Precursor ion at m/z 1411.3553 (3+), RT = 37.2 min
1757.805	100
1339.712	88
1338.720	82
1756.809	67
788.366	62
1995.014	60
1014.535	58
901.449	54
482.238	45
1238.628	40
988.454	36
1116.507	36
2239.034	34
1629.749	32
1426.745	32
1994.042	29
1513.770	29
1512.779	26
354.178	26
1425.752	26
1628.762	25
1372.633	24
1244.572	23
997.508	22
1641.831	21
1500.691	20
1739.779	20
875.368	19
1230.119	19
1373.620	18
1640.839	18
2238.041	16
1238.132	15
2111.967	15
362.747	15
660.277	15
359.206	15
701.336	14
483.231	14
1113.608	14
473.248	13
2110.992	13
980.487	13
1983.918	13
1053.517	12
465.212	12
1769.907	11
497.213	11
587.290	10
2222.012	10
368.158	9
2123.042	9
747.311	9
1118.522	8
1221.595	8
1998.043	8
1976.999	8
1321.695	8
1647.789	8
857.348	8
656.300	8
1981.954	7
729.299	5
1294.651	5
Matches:
- HGSTNYSQLQQQQQQPQQQPQQQ[Deamidated]SSPQVIISNNNSPR (confidence 25%)
- HGSTNYSQLQQQQQQPQQQPQQ[Deamidated]QSSPQVIISNNNSPR (confidence 20%)
- HGSTNYSQLQQQQQQPQQQPQQQSSPQVIISNNNSPR isolated at M+1 (confidence 20%)
- HGSTNYSQLQQQQQQPQQQPQ[Deamidated]QQSSPQVIISNNNSPR (confidence 5%)
Annotation under the best match: 354.178 QQP internal, 359.206 y3, 473.248 y4, 482.238 QQQP internal, 497.213 b5, 587.290 y5, 660.277 b6, 701.336 y6, 729.299 b7-H2O, 747.311 b7, 788.366 y7, 875.368 b8, 901.449 y8, 988.454 b9, 997.508 y9-NH3, 1014.535 y9, 1053.517 y19-NH3(2+), 1113.608 y10, 1116.507 b10, 1238.628 y22(2+), 1244.572 b11, 1321.695 y12-NH3, 1338.720 y12, 1339.712 y12 13C, 1372.633 b12, 1425.752 y13, 1426.745 y13 13C, 1500.691 b13, 1512.779 y14, 1513.770 y14 13C, 1628.762 b14, 1641.831 y15, 1739.779 b15-NH3, 1756.809 b15, 1757.805 b15 13C, 1976.999 y18-H2O, 1995.014 y18, 2123.042 y19, 2238.041 b19, 2239.034 b19 13C

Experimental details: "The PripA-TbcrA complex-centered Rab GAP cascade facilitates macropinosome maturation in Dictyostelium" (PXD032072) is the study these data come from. Taxonomy: Dictyostelium discoideum. The study identifies the PripA-TbcrA complex acting as a Rab GAP cascade during macropinosome maturation in Dictyostelium. Proteins bound to PripA-GFP were pulled down with anti-GFP beads, separated by SDS-PAGE, and each lane was cut into three slices for LC-MS/MS. Protein digestion was performed with trypsin. The instrument was Q Exactive, and the fragmentation method was HCD.